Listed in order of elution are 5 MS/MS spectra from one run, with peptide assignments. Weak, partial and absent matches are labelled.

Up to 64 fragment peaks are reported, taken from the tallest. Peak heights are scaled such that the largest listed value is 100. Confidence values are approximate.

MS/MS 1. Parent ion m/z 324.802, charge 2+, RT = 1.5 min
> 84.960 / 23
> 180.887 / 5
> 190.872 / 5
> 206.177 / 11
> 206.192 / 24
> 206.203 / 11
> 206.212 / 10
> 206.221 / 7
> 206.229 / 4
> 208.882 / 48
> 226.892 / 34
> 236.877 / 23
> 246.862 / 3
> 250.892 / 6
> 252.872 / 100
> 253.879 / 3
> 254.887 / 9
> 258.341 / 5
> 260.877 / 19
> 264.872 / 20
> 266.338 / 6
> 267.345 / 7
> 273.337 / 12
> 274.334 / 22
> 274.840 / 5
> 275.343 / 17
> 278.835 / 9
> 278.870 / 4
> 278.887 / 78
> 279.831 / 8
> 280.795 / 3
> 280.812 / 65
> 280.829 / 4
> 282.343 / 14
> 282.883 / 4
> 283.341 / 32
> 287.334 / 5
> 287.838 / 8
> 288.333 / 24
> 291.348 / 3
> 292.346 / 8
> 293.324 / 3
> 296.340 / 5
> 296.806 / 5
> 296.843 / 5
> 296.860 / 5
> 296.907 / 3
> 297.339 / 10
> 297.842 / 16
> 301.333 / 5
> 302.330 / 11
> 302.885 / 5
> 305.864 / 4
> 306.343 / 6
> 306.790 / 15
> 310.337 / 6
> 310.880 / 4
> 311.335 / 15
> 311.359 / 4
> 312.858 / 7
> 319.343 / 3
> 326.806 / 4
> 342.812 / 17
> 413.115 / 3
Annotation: -
Possible sequences: none found

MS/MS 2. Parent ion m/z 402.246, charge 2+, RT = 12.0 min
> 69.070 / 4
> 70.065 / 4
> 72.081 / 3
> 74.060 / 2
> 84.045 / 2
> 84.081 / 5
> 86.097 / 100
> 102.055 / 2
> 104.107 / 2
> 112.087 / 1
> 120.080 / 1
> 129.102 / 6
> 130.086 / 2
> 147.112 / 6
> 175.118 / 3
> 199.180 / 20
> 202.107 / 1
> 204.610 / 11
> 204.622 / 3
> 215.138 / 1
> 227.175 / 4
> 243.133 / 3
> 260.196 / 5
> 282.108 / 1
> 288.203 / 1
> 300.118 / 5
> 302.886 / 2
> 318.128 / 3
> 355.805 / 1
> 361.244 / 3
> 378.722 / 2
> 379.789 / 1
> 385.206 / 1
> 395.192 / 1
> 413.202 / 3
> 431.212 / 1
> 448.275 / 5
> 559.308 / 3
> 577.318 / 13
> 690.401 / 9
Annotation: imm. L/I at 86.097, a2 at 199.180, y5 at 577.318, y6 at 690.401, y1-H2O at 129.102, y1 at 147.112, imm. K-NH3 at 84.081, y2 at 260.196, y4 at 448.275, internal EST-H2O at 300.118, b2 at 227.175, internal EST at 318.128, y3 at 361.244, y5-H2O at 559.308, internal LE at 243.133, y1-NH3 at 130.086, imm. T at 74.060, imm. E at 102.055, imm. E-H2O at 84.045, internal TL at 215.138, internal LEST at 431.212
Possible sequences:
1) ILESTLK [95%]

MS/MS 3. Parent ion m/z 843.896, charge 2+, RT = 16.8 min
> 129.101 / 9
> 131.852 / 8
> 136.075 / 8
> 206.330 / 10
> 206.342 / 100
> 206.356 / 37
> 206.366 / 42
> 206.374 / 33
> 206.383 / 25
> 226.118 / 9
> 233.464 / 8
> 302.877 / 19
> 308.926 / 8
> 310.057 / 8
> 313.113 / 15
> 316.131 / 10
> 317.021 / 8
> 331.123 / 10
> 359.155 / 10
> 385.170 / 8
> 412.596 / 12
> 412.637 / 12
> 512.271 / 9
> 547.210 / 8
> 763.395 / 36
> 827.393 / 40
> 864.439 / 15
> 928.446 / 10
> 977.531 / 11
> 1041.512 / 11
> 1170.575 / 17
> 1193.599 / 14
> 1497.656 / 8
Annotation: -
Possible sequences: no reliable match

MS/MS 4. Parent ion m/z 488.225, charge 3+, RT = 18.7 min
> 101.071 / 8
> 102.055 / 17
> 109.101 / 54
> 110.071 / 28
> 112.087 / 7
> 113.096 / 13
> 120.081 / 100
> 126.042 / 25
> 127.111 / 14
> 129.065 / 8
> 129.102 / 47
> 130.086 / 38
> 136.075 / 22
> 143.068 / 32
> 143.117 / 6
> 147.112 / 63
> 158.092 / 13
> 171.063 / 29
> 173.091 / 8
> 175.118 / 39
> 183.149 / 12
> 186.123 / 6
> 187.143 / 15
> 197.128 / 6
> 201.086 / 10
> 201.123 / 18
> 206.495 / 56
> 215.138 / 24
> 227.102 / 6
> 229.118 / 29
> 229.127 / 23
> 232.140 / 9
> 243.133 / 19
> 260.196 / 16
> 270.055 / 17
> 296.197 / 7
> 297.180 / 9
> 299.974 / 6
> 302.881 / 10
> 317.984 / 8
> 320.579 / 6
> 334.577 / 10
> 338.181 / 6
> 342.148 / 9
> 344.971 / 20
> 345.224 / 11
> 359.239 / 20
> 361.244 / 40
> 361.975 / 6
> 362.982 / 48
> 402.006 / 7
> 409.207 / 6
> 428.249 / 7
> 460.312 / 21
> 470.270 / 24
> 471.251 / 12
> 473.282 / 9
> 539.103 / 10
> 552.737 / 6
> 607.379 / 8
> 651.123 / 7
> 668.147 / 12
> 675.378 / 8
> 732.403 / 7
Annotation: -
Possible sequences: not identified

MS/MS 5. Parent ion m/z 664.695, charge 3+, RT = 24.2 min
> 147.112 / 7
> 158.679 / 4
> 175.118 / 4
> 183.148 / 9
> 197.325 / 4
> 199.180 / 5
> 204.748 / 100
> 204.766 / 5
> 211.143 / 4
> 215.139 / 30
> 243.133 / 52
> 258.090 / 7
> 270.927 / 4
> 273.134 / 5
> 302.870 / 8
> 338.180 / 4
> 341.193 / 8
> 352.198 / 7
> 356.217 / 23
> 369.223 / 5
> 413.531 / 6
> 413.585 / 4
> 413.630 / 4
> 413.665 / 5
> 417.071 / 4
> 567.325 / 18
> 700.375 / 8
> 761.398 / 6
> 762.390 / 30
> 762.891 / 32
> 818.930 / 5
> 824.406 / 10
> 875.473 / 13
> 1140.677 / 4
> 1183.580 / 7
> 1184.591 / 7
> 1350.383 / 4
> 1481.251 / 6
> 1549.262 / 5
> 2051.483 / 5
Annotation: b2 at 243.133, y13++ isotope at 762.891, y13++ at 762.390, a2 at 215.139, b3 at 356.217, y5 at 567.325, y15++ at 875.473, y7 at 824.406, internal LP-CO at 183.148, internal PSRPYV at 700.375, internal PSR at 341.193, y10 isotope at 1184.591, y10 at 1183.580, y3-NH3 at 352.198, internal PC[Carbamidomethyl] at 258.090, y3 at 369.223, y14++ at 818.930, y1 at 175.118, internal LP at 211.143
Possible sequences:
1) IELLPSRPYVPC[Carbamidomethyl]PTPPR [99%]

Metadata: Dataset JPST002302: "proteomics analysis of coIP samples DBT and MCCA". Sampled organism(s): Mus musculus. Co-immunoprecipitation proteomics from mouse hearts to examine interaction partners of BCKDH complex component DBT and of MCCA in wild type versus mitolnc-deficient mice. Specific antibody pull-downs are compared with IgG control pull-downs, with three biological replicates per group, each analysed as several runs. Experimental condition: genotype: wild type; treatment: IgG control pull-down. Enzyme: trypsin. Measured on Q Exactive (HCD).